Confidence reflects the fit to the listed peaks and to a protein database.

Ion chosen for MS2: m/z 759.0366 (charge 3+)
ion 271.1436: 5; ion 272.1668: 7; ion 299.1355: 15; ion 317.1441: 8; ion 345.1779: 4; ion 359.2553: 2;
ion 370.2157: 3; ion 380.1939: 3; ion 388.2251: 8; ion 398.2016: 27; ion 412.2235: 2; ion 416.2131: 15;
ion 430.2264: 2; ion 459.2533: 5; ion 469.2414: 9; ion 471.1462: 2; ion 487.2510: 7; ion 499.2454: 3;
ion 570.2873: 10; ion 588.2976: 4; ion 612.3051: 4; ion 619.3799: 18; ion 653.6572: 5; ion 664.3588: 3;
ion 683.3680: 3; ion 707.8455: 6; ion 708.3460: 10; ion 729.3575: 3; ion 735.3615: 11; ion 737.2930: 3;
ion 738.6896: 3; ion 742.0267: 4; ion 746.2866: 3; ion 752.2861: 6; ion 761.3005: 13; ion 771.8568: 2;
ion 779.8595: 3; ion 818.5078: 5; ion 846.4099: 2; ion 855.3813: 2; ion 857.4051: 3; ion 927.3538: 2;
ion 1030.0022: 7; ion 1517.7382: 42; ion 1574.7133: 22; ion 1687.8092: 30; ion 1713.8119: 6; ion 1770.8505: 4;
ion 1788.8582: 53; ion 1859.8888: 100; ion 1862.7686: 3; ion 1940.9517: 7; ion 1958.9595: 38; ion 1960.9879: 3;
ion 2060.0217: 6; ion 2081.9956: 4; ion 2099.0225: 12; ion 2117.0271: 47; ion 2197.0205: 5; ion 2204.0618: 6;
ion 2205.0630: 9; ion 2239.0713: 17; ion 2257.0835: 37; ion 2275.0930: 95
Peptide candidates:
1. ASGTVATIC(cam)GHDGDDAKPYLVK, probability 0.99
Elemental formula: C97H155N27O34S; Monoisotopic mass: 2274.0950 Da; Error: -3.1 ppm; Matched intensity: 72%; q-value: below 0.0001; Stretches of unproven order: G10-D15, A16-K17, P18-K22
Fragment ions:
ion	m/z
b4-H2O	299.1355
b4	317.1441
internal SGTV	345.1779
b5-H2O	398.2016
b5	416.2131
a6	459.2533
b6-H2O	469.2414
b6	487.2510
b7-H2O	570.2873
b7	588.2976
y5	619.3799
b8-H2O	683.3680
y13++	707.8455
y13++ iso1	708.3460
y21+++	735.3615
y7	818.5078
y14	1574.7133
y15	1687.8092
y16-H2O	1770.8505
y16	1788.8582
y17	1859.8888
y18-H2O	1940.9517
y18	1958.9595
y19	2060.0217
y20-H2O	2099.0225
y20	2117.0271
y21	2204.0618
y21 iso1	2205.0630
precursor	2275.0930

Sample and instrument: Organism(s): Akkermansia muciniphila ATCC BAA-835. The sample: strain: ATCC BAA-835; treatment: monoculture; medium: BHI base medium; material: cell pellet; time: 24 h. Peptides were produced with trypsin as the protease. MS used: timsTOF Pro.